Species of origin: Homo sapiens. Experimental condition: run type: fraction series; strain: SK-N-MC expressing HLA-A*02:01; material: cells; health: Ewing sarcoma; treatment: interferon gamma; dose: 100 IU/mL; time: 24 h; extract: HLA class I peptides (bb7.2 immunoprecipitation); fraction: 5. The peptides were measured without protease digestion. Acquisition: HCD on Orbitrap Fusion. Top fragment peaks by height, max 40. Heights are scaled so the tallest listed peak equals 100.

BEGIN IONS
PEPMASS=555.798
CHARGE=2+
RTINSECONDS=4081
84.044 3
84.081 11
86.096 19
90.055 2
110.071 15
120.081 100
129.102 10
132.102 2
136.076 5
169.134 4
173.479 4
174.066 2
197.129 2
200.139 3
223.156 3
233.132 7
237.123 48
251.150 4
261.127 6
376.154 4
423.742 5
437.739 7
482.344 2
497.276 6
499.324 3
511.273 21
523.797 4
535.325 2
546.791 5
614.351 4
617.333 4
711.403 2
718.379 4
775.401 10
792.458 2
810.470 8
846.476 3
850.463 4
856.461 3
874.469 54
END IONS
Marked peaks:
y1: 90.06
y2: 237.12
y8: 850.46
b2: 261.13
b3: 376.15
b5: 617.33
b6: 718.38
b7: 775.40
b8: 874.47
b8++: 437.74
b9++: 511.27
b2-CH4SO: 197.13
b7-CH4SO: 711.40
b8-CH4SO: 810.47
b8-H2O: 856.46
a2: 233.13
a8: 846.48
p-CH4SO++: 523.80
p-H2O++: 546.79
imm K-NH3: 84.08
imm L/I: 86.10
imm F: 120.08
Possible sequences:
1. M(ox)LDKLTGVFA, probability 99%
Formula: C50H83N11O15S; Calculated mass: 1109.5791 Da; Matched intensity: 80%; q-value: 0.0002; Measured neutral mass: 1109.581 Da; Order taken from the database: M1-L2, K4-L5